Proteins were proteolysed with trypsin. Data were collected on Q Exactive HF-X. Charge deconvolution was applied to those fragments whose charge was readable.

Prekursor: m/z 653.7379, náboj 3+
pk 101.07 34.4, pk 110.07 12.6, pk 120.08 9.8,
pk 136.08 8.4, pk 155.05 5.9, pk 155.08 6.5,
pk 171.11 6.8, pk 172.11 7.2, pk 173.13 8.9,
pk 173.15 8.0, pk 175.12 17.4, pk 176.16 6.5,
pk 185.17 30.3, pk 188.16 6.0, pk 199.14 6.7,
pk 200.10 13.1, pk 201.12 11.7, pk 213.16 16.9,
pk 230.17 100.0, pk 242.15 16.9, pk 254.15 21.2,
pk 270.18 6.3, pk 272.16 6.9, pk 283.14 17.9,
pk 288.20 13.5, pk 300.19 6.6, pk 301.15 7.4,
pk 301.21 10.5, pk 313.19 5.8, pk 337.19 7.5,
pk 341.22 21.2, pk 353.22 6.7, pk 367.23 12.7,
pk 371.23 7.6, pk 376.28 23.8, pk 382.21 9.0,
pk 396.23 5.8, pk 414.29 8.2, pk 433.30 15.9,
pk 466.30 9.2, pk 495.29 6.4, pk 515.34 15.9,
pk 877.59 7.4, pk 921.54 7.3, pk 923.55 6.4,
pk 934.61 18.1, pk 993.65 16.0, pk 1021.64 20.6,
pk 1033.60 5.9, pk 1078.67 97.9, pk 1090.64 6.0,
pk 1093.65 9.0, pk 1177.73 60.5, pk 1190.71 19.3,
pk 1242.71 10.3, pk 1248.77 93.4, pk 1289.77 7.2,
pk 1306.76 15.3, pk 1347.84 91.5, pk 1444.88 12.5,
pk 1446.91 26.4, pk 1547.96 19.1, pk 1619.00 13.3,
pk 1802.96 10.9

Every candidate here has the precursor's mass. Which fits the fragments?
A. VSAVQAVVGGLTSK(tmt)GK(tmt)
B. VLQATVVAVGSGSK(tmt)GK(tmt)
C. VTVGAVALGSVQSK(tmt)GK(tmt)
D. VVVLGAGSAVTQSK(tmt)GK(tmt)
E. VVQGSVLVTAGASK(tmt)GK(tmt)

Answer: B

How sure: 99%
Peak annotations: 376.28 is y1 | 433.30 is y2 | 877.59 is y4 | 934.61 is y5 | 1021.64 is y6 | 1078.67 is y7 | 1177.73 is y8 | 1248.77 is y9 | 1347.84 is y10 | 1446.91 is y11 | 1547.96 is y12 | 1619.00 is y13 | 213.16 is b2 | 341.22 is b3 | 495.29 is b5-H2O | 921.54 is b10-NH3 | 185.17 is a2 | 171.11 is int(VA) | 172.11 is int(QA-CO) | 173.13 is int(TV-CO) | 199.14 is int(VV) | 200.10 is int(QA) | 201.12 is int(TV) | 242.15 is int(LQ) | 254.15 is int(ATV-H2O) | 270.18 is int(VVA) | 272.16 is int(ATV) | 283.14 is int(QAT-H2O) | 300.19 is int(TVV) | 301.15 is int(QAT) | 313.19 is int(LQA) | 371.23 is int(ATVV) | 101.07 is imm(Q) | 230.17 is tag ion